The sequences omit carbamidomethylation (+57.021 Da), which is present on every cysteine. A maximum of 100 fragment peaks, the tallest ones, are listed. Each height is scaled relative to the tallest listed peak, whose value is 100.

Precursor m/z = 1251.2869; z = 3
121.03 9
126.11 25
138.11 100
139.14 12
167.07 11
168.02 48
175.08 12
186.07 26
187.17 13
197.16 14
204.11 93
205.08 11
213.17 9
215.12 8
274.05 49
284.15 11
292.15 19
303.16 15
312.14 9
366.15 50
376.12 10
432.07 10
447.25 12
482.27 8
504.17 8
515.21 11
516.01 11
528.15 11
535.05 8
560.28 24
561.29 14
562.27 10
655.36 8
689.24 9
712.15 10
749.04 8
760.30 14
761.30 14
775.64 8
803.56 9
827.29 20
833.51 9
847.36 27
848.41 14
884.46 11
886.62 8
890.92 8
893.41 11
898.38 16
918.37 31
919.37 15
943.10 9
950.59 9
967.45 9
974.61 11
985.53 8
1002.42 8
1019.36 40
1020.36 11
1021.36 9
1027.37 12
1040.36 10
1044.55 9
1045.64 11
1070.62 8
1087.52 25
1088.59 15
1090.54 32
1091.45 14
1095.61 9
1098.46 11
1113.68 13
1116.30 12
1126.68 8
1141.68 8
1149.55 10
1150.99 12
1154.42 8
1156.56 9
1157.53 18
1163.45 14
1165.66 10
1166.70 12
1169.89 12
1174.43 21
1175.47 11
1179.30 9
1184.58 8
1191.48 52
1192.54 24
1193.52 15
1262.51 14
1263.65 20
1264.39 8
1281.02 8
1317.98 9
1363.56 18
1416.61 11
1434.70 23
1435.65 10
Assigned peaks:
mz,ion
175.08,y1 +R
303.16,y3 +GA
432.07,y4 +E
689.24,y6 +EQ
760.30,y7 +A
847.36,y8 +S
918.37,y9 +A
1019.36,y10 +T
1090.54,y11 +A
1191.48,y12 +T
1262.51,y13 +A
1363.56,y14 +T
1434.70,y15 +A
376.12,b3 +VYL
447.25,b4 +A
1087.52,b10
1002.42,y10-17
1416.61,y15-18
1156.56,b11-18
1157.53,b11-17
560.28,b5 or y5
848.41,y8+i
919.37,y9+i
1020.36,y10+i
1088.59,b10+i
1091.45,y11+i
1192.54,y12+i
1435.65,y15+i
Likeliest peptide: VYLALGDQNLSPDVTLEGDAFVATATATASAEQEGAR, probability 98%
PTMs: none
Explained intensity: 32%
Bond coverage: 16 of 36
Order taken from the database: V1-L3, L5-L10, S11-V22, E32-Q33, G35-A36

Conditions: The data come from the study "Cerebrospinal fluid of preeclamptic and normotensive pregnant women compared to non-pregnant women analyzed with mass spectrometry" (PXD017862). Species of origin: Homo sapiens. Sample conditions: material: cerebrospinal fluid; clinical group: preeclampsia. Digestion enzyme: trypsin. Which instrument? Orbitrap Fusion Lumos. Expect fragment mass errors of up to 0.5 m/z.